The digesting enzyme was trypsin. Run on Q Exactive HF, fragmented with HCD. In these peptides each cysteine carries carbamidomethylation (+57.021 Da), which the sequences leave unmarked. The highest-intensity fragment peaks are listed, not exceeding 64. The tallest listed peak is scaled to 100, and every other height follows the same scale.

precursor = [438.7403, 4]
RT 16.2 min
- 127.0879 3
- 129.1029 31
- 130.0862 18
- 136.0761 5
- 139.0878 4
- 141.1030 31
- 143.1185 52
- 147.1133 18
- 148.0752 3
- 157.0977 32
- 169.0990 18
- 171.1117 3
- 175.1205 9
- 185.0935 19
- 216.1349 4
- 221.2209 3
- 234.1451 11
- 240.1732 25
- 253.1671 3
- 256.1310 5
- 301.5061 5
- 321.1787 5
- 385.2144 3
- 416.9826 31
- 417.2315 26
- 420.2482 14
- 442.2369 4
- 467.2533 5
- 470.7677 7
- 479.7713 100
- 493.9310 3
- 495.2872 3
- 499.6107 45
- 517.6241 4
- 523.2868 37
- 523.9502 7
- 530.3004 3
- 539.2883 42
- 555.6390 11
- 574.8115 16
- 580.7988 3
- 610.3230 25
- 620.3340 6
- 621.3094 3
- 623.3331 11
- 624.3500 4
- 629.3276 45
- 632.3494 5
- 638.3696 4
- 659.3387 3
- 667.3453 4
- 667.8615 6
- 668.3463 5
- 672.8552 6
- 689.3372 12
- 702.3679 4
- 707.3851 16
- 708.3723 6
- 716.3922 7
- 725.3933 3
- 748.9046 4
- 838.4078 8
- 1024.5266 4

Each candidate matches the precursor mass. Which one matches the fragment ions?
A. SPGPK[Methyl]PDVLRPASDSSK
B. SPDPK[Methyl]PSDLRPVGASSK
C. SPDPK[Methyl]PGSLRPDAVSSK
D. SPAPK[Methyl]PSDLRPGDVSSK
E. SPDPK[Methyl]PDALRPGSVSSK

Answer: D

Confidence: 0.85
Fragment annotation: 129.1029 = y1-H2O | 130.0862 = y1-NH3 | 141.1030 = int. PA-CO | 147.1133 = y1 | 157.0977 = a2 | 169.0990 = int. PA | 185.0935 = b2 | 216.1349 = y2-H2O | 234.1451 = y2 | 240.1732 = int. PK[Methyl] | 256.1310 = b3 | 321.1787 = y3 | 416.9826 = y16(4+) | 417.2315 = y16(4+) 13C | 420.2482 = y4 | 467.2533 = y13(3+) | 470.7677 = y9-H2O(2+) | 479.7713 = y9(2+) | 495.2872 = b5 | 499.6107 = y14(3+) | 523.2868 = y15(3+) | 539.2883 = int. PK[Methyl]PSD | 555.6390 = y16(3+) | 580.7988 = y11(2+) | 629.3276 = y12(2+) | 689.3372 = y7 | 707.3851 = b14-H2O(2+) | 716.3922 = b14(2+) | 748.9046 = y14(2+)